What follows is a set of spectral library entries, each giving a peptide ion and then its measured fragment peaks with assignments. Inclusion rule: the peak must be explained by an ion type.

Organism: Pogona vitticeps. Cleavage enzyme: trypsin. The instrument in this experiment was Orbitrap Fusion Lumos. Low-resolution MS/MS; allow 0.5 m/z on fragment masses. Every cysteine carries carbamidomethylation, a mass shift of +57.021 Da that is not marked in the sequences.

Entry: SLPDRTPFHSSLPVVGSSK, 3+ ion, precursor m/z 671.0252
```text
> (173.2 24) = a2
> (201.2 7) = b2
> (477.3 7) = y5
> (512.5 11) = b14+++
> (526.5 12) = b9++
> (549.5 9) = y11++
> (569.7 10) = b10++
> (613.4 14) = b11++
> (656.4 9) = y7-NH3
> (665.4 32) = parent-H2O+++
> (767.9 16) = b14++
> (786.5 8) = y8
> (800.1 7) = y15++
> (873.5 15) = y9
> (886.5 10) = a8
> (896.9 8) = y17-H2O++
> (906.2 100) = y17++
> (914.5 21) = b8
> (960.5 27) = y10
> (1138.5 9) = b10
```
P(correct): 0.99

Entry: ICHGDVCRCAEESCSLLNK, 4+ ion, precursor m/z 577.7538
```text
> (261.4 22) = y2
> (374.5 32) = y3
> (487.5 25) = y4
> (543.3 32) = y13+++
> (574.6 83) = y5
> (615.3 24) = b10++
> (679.8 53) = b11++
> (682.7 34) = b6
> (734.5 47) = y6
> (744.6 100) = b12++
> (779.0 66) = b13-H2O++
> (788.0 51) = b13++
> (902.6 23) = b15-H2O++
```
P(correct): 0.99